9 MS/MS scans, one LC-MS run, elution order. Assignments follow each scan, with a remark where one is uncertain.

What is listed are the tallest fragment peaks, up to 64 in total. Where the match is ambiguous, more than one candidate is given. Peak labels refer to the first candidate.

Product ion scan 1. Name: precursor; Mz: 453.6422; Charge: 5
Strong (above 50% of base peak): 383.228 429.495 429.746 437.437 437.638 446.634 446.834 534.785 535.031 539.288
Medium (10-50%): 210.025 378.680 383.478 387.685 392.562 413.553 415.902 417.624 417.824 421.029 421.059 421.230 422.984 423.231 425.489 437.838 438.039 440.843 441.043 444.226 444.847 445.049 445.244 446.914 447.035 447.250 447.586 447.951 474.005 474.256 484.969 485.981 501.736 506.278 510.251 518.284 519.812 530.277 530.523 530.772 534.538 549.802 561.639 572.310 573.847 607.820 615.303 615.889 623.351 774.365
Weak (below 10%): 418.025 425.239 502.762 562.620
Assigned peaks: no ion series assigned
Peptide candidates: no reliable match

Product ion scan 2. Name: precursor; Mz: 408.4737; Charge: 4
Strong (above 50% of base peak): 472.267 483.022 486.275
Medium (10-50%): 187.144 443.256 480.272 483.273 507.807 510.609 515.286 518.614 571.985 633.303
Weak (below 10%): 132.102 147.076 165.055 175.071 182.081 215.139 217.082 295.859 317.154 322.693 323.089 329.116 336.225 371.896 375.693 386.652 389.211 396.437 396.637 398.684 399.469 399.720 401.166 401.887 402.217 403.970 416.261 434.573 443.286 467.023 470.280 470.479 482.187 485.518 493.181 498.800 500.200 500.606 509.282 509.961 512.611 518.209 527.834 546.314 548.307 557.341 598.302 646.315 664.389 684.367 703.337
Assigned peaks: 486.275 y14(3+), 515.286 y15(3+), 507.807 y10(2+), 443.256 y13(3+), 557.341 y11(2+), 295.859 y9(3+), 175.071 b2, 498.800 y10-H2O(2+), 443.286 y9(2+), 518.209 b5, 371.896 y11(3+), 500.200 b5-H2O, 403.970 p-H2O(4+), 664.389 y13(2+), 147.076 a2, 132.102 y1
Peptide candidates: {"SSEDVVEGKKAARAAL": "very likely"}

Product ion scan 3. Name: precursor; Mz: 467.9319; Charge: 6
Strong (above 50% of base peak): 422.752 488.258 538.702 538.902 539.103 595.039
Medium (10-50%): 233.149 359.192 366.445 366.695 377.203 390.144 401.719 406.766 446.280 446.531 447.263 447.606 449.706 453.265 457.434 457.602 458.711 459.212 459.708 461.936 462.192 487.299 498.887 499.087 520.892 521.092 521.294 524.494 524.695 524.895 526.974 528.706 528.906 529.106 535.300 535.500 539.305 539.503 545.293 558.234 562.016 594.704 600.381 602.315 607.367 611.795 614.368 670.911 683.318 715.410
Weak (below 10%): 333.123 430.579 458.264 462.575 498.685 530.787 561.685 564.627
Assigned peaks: no ion series assigned
Peptide candidates: no reliable match

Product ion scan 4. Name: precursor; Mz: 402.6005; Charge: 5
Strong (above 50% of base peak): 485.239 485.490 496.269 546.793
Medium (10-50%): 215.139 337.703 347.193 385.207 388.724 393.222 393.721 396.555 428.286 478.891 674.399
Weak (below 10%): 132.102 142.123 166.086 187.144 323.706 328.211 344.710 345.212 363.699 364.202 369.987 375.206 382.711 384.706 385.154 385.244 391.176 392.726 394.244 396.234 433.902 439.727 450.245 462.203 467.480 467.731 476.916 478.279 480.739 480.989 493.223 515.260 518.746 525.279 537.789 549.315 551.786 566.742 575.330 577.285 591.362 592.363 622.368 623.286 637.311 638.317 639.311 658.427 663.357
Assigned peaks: 347.193 y6(2+), 433.902 y12(3+), 577.285 y15(3+), 382.711 y7(2+), 623.286 b11(2+), 525.279 y10(2+), 566.742 b10(2+), 476.916 y13(3+), 515.260 y14(3+)
Peptide candidates: {"AAHWDELHGDIAGARARY": "very likely"}

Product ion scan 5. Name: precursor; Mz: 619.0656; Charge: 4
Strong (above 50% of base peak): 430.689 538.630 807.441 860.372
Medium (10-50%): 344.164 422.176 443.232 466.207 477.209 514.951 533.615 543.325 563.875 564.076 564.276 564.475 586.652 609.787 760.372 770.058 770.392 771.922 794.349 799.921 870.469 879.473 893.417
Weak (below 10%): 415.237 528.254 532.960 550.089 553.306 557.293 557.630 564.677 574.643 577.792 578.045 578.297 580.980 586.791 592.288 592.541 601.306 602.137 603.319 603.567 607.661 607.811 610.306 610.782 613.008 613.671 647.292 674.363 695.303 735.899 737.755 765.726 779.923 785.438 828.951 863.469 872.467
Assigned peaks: 807.441 b14(2+), 430.689 y7(2+), 538.630 b14(3+), 860.372 y7, 771.922 b13(2+), 770.392 b20(3+) M+1, 514.951 b13(3+), 770.058 b20(3+), 422.176 y7-NH3(2+), 466.207 y8(2+)
Peptide candidates: {"KRLDQAGRLVFEEAPGQHM[Oxidation]QF": "toss-up"}

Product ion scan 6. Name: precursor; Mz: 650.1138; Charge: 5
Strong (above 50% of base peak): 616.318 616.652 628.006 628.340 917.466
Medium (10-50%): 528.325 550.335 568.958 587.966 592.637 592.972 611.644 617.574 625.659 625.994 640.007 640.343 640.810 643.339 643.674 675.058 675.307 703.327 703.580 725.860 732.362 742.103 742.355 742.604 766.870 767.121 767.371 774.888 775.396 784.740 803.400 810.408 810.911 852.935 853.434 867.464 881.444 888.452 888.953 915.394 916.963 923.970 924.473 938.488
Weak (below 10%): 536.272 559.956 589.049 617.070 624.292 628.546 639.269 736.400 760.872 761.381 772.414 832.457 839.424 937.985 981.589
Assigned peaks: no ion series assigned
Peptide candidates: unidentified

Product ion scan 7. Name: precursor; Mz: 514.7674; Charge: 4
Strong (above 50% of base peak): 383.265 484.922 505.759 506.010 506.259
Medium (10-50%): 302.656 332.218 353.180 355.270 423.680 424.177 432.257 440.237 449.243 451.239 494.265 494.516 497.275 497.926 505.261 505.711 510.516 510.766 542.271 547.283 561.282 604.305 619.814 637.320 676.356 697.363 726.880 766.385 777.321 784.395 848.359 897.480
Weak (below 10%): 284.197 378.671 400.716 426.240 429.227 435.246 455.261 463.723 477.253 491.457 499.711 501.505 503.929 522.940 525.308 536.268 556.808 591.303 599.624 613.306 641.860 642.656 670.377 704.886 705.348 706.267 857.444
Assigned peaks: 484.922 b14(3+), 604.305 y6, 676.356 b13(2+), 547.283 y5, 353.180 y7(2+), 542.271 b16(3+), 510.766 p-NH3(4+) M+1, 726.880 b14(2+), 432.257 y4, 510.516 p-NH3(4+), 619.814 b12(2+), 561.282 b17(3+), 784.395 y16-NH3(2+), 451.239 b13(3+), 302.656 y6(2+), 556.808 y12-H2O(2+), 705.348 y7, 641.860 y14-H2O(2+), 378.671 b6(2+), 429.227 y9-H2O(2+), 463.723 b8(2+), 503.929 b15(3+), 591.303 b11(2+), 400.716 y8-H2O(2+), 613.306 b18(3+), 857.444 y9-H2O
Peptide candidates: {"KIDDHM[Oxidation]GIAIAGLTGDGRSL": "near certain"}

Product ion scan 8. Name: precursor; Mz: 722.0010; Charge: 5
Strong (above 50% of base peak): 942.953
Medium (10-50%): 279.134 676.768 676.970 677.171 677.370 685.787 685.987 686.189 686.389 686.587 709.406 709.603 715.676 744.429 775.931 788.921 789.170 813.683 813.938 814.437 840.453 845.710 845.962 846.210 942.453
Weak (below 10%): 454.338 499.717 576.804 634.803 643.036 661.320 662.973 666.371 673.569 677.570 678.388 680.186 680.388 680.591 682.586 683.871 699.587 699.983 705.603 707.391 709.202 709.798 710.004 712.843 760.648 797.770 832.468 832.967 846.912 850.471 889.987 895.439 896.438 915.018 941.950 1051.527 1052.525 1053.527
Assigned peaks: 677.370 y32(5+) M+3, 676.768 y32(5+), 677.171 y32(5+) M+2, 676.970 y32(5+) M+1, 744.429 b14(2+), 840.453 y16(2+), 709.406 p-CH4SO(5+) M+1, 709.603 p-CH4SO(5+) M+2, 775.931 y15(2+), 683.871 y13(2+), 709.202 p-CH4SO(5+), 454.338 b4, 889.987 y17(2+), 709.798 p-CH4SO(5+) M+3, 643.036 b18(3+), 850.471 b16(2+), 576.804 y11(2+)
Peptide candidates: {"IIKVLAKSM[Oxidation]DTSLAPDKVELATISRDAASGKVVY": "toss-up"}

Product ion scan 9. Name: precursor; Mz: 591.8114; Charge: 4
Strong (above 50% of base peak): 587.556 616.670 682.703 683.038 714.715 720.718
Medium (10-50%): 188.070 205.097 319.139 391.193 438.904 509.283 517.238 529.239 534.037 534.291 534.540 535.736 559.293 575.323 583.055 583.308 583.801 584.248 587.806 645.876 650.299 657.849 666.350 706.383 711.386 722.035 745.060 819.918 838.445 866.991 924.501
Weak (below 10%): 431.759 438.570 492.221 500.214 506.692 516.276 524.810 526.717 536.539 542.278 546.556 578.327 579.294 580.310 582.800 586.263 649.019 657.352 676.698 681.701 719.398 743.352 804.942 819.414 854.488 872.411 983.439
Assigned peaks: 720.718 b20(3+), 683.038 b19(3+) M+1, 616.670 b17(3+), 682.703 b19(3+), 587.556 p-NH3(4+), 587.806 p-NH3(4+) M+1, 924.501 b17(2+), 319.139 y2, 205.097 y1, 529.239 y9-NH3(2+), 866.991 b16(2+), 645.876 b12(2+), 517.238 y4, 650.299 y11-NH3(2+), 524.810 b10(2+), 649.019 b18(3+), 743.352 y13-NH3(2+), 500.214 y4-NH3, 578.327 b16(3+), 431.759 b8(2+)
Peptide candidates: {"IAAVKHLESVIETRNADPTNW": "very likely"}

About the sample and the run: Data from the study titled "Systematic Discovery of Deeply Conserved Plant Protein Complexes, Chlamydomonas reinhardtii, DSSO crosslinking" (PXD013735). Sample origin: Chlamydomonas reinhardtii. Conditions of this sample: run type: fraction series; strain: UTEX 90; material: whole-cell native extract; treatment: DSSO crosslinking (0.5 mM, 1 hour); extract: size exclusion chromatography fraction of native extract; fraction: SEC fraction 16. The peptides result from digestion with chymotrypsin. Run on Orbitrap Fusion Lumos, fragmented with CID.